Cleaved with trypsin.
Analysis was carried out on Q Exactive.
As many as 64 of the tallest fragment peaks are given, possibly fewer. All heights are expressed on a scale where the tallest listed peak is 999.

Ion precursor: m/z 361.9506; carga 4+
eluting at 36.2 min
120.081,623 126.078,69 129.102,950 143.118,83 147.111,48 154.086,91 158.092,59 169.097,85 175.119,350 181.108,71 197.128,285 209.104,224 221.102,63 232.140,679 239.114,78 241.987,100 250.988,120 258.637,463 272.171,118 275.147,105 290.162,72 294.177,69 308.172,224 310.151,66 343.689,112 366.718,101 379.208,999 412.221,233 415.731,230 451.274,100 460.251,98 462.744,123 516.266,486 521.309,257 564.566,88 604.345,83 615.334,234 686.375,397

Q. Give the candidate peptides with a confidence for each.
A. [Gln->pyro-Glu]-QLKPATHAVHFGR 99%

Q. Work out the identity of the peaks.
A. y1 at 175.119; y2 at 232.140; y3 at 379.208; y4 at 516.266; y4 2+ at 258.637; y5 at 615.334; y5 2+ at 308.172; y6 at 686.375; y6 2+ at 343.689; y7 2+ at 412.221; y7 3+ at 275.147; y8 2+ at 462.744; b5 at 521.309; b8 2+ at 415.731; y1-NH3 at 158.092; b6-H2O at 604.345; a2 at 197.128; int PA at 169.097; int HA-CO at 181.108; int HA at 209.104; int TH-H2O at 221.102; int TH at 239.114; int ATH at 310.151; immonium F at 120.081